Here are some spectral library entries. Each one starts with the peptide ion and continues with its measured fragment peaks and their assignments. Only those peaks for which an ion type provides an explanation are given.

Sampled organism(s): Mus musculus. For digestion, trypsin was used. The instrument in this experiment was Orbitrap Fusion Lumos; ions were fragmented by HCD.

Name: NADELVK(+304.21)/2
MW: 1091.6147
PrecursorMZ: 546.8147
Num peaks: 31
102.055 2 immonium E
158.092 24 a(2)
159.077 2 internal AD-28
169.061 9 b(2)-17
186.087 41 b(2)
187.071 6 internal AD
215.139 2 internal EL-28
217.082 3 internal DE-28
243.134 4 internal EL
245.077 22 internal DE
283.104 5 b(3)-18
284.088 8 b(3)-17
298.104 2 internal ADE-18
301.115 17 b(3)
305.215 6 cleaved tag
316.113 6 internal ADE
340.150 2 internal DEL-18
358.161 11 internal DEL
402.163 4 a(4)
412.145 2 b(4)-18
413.130 6 b(4)-17
429.199 2 internal ADEL
430.157 20 b(4)
451.320 100 y(1)
515.246 2 a(5)
543.241 3 b(5)
550.389 82 y(2)
663.473 30 y(3)
774.504 4 y(4)-18
792.516 11 y(4)
907.542 12 y(5)
How sure: firm